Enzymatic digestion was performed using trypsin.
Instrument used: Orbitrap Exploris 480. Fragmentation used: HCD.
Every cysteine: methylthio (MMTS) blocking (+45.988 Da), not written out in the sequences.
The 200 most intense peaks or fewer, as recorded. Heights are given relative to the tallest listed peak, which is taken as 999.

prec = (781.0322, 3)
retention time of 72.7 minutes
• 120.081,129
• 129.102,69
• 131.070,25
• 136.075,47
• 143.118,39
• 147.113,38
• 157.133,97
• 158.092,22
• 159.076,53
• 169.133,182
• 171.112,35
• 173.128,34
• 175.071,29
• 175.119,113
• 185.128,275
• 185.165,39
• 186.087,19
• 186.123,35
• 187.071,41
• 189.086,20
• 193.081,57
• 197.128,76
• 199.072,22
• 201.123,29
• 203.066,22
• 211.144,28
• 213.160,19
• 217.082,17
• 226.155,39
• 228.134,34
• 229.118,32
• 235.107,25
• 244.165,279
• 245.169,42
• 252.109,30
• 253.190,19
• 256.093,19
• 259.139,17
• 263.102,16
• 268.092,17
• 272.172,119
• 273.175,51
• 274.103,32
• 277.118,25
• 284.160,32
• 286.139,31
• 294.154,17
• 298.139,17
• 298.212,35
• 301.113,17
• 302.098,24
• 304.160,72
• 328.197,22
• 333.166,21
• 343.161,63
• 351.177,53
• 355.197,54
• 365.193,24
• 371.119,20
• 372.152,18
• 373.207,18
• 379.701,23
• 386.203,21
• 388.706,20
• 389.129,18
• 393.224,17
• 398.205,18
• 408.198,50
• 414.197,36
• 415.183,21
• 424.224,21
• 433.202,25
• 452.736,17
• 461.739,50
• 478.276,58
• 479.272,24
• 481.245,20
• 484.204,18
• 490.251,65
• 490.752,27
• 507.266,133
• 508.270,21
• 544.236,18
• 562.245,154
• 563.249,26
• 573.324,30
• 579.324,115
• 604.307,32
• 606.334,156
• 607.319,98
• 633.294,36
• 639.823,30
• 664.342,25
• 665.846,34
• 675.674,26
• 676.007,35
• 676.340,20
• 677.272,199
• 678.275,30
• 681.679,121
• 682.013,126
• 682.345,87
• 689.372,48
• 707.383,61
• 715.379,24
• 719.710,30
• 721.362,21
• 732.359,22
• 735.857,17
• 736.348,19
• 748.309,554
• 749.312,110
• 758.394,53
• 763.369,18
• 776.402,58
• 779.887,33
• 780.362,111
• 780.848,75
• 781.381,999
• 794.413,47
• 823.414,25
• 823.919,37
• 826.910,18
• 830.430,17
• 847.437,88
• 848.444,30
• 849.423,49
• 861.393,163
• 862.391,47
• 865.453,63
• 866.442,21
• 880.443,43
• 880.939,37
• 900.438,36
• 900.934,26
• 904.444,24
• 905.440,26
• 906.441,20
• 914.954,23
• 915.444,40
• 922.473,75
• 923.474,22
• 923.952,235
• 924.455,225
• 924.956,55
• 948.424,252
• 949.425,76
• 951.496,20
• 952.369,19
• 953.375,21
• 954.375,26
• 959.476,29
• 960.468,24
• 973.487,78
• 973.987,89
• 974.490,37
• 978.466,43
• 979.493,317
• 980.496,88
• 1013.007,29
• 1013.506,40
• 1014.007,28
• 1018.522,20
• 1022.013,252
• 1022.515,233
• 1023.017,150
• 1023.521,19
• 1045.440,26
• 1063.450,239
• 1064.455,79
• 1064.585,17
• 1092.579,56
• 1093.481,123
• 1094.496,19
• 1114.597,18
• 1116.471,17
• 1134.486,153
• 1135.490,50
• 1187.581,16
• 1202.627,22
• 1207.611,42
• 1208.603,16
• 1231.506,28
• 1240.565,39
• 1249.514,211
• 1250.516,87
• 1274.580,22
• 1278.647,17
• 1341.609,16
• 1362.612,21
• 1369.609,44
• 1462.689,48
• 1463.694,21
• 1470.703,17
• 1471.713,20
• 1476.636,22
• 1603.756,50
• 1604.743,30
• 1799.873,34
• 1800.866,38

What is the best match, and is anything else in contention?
{"NVHGVVTSAGGLDADSIADEEER": "99%"}

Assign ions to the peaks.
175.119,y1
304.160,y2
433.202,y3
562.245,y4
677.272,y5
748.309,y6
861.393,y7
948.424,y8
1063.450,y9
1134.486,y10
1249.514,y11
1476.636,y14
351.177,b3
408.198,b4
507.266,b5
606.334,b6
707.383,b7
794.413,b8
865.453,b9
922.473,b10
461.739,b10^2+
979.493,b11
490.251,b11^2+
1092.579,b12
1207.611,b13
604.307,b13^2+
1278.647,b14
639.823,b14^2+
158.092,y1-NH3
544.236,y4-H2O
1045.440,y9-H2O
1116.471,y10-H2O
1231.506,y11-H2O
333.166,b3-H2O
689.372,b7-H2O
776.402,b8-H2O
388.706,b8-H2O^2+
847.437,b9-H2O
424.224,b9-H2O^2+
905.440,b10-NH3
452.736,b10-H2O^2+
481.245,b11-H2O^2+
1462.689,b16-H2O
186.123,a2
479.272,a5
951.496,a11
1064.585,a12
143.118,int(GL-CO)
157.133,int(IA-CO)
159.076,int(SA)
171.112,int(GL)
173.128,int(VT-CO)
175.071,int(DS-CO)
185.128,int(IA)
186.087,int(AGG)
187.071,int(DA)
189.086,int(TS)
201.123,int(VT)
203.066,int(DS)
228.134,int(GGL)
229.118,int(LD)
256.093,int(ADS-H2O)
274.103,int(ADS)
286.139,int(GLD)
294.154,int(VHG)
302.098,int(DAD)
343.161,int(GGLD)
389.129,int(DADS)
393.224,int(VHGV)
415.183,int(LDAD)
490.752,b11^2+ 13C
508.270,b5 13C
563.249,y4 13C
678.275,y5 13C
749.312,y6 13C
848.444,b9-H2O 13C
862.391,y7 13C
906.441,b10-NH3 13C
923.474,b10 13C
949.425,y8 13C
980.496,b11 13C
1064.455,y9 13C
1135.490,y10 13C
1250.516,y11 13C
1463.694,b16-H2O 13C